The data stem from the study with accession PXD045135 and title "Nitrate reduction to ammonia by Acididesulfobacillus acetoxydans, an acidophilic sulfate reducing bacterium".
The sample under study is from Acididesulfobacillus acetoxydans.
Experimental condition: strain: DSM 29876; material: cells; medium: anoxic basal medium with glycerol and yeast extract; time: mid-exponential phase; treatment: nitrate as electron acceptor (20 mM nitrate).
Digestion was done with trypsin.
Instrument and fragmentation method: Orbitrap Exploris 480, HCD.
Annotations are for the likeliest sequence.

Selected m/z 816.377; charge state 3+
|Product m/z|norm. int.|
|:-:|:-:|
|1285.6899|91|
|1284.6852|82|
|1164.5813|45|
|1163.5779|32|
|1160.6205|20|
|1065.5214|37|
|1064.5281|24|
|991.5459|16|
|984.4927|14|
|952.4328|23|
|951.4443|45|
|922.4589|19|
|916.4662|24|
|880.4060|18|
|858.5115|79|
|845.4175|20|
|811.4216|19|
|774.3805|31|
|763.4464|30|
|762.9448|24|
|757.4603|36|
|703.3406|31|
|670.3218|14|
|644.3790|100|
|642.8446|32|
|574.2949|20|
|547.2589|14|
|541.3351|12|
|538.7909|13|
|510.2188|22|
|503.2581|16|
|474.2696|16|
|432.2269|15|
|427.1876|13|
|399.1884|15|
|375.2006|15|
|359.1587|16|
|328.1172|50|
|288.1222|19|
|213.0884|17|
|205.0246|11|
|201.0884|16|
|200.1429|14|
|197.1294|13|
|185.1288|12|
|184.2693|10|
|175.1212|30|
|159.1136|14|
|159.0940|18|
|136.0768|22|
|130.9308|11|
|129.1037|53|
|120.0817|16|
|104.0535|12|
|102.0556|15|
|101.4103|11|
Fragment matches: 102.0556 is imm(E), 159.0940 is imm(W), 175.1212 is y1, 288.1222 is b3, 359.1587 is b4, 375.2006 is y3, 432.2269 is y4, 503.2581 is y5, 574.2949 is y6, 703.3406 is y7, 774.3805 is y8, 845.4175 is y9, 916.4662 is y10
Candidate: SEAAAAGEWVTEAEEAAAEAAGAER
How sure: highly likely
Modifications: none; Theoretical neutral mass: 2446.0884 Da; Intensity explained: 19%; Cleavages seen: 11 of 24; Protein: Amylopullulanase (DEACI_0811, A0A8S0X6R7); Organism: Acididesulfobacillus acetoxydans; Observed mass: 2446.109 Da; Stretches of unproven order: S1-A3, A5-E15, A23-E24
Probably mixed in: AKEYMEAGALVPDDVTIGIVAER (3+, m/z 816.43): 200.1429 is b2, 474.2696 is y4, 644.3790 is y6, 757.4603 is y7, 858.5115 is y8, 1163.5779 is b11, 1284.6852 is y12